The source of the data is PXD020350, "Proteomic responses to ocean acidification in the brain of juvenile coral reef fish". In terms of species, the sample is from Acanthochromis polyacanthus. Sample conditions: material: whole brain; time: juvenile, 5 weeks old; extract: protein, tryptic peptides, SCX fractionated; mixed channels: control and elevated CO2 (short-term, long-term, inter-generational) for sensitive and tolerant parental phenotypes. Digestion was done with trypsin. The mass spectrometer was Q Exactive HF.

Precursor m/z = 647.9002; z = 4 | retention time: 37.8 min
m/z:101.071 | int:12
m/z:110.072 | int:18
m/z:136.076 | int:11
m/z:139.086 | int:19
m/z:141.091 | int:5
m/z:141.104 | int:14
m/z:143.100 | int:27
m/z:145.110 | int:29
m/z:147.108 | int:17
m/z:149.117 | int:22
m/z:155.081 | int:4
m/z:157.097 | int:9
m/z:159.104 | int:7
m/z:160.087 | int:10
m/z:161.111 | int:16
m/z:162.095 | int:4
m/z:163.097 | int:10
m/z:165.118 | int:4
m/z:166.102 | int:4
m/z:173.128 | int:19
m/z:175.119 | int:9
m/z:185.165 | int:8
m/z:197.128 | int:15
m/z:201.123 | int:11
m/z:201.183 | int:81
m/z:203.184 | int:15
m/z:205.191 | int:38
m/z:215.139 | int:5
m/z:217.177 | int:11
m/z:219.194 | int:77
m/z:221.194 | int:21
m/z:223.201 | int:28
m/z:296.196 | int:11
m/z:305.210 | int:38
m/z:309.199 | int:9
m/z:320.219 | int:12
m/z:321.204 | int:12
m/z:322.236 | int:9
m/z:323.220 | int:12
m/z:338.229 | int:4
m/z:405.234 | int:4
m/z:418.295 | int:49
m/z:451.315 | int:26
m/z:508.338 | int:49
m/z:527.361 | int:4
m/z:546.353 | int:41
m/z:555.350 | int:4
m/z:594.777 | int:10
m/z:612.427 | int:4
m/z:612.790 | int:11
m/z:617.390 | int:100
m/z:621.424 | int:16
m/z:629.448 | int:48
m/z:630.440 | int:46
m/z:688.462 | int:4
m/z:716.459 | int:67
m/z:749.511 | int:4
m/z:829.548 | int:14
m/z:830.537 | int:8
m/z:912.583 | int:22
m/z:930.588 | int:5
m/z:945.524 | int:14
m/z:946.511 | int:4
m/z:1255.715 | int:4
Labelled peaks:
m/z 451.315: y1
m/z 508.338: y2
m/z 621.424: y3
m/z 527.361: y4++
m/z 418.295: b1
m/z 546.353: b2
m/z 617.390: b3
m/z 716.459: b4
m/z 829.548: b5
m/z 930.588: b6
m/z 912.583: b6-H2O
m/z 688.462: a4
m/z 101.071: imm(Q)
m/z 136.076: imm(Y)
m/z 305.210: whole tag
Peptide call: [iTRAQ8plex]-IQAVITVLDYDK[iTRAQ8plex]IGK[iTRAQ8plex] (0.99)
Modified residues: an iTRAQ 8-plex tag on the N-terminus, an iTRAQ 8-plex tag on K12 and an iTRAQ 8-plex tag on K15 | Formula: C98[13C]21H202N27[15N]3O32 | Error: -0.0 ppm | Explained intensity: 37% | Bonds covered: 10 of 14 | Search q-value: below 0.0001 | Measured neutral mass: 2587.572 Da | Residues the ladder does not order: V7-D11